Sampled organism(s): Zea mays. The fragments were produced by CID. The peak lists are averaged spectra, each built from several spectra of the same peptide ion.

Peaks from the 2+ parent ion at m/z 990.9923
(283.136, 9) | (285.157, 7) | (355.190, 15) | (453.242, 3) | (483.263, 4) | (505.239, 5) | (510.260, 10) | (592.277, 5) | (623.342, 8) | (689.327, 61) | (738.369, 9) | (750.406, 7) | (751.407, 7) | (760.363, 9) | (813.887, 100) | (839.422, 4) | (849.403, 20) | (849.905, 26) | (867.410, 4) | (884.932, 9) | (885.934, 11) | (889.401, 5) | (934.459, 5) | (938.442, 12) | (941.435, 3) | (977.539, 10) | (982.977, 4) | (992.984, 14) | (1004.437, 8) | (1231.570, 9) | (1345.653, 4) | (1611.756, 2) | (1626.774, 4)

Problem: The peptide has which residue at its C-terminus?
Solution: R = arginine.

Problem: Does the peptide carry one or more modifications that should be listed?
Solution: Yes, the peptide carries acetylation on the N-terminus.

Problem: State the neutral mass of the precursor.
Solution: The value is 1979.970 Da, the product of (m/z − 1.00728) and 2.

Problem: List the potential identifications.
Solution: (+42.01)-AVAAPGQLNLDEAPSWGSR - 99%

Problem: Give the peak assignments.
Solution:
ion	m/z
y15^2+	813.887
y6	689.327
y16^2+ iso1	849.905
y16^2+	849.403
b4	355.190
int(PGQLN)	510.260
b10	977.539
y7	760.363
y17^2+	884.932
y11	1231.570
int(PGQ)	283.136
int(PGQLNL)	623.342
y9	1004.437
b8	750.406
y8	889.401
y18^2+	934.459
y5	592.277
y4	505.239
y15	1626.774

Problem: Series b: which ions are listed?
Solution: b4, b8 and b10.

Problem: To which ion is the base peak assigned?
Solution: Identity of m/z 813.887: y15^2+ - the last 15 residues (PGQLNLDEAPSWGSR), charge 2+.

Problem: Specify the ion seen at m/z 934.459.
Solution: That peak, m/z 934.459, is y18^2+: the last 18 residues (VAAPGQLNLDEAPSWGSR), charge 2+.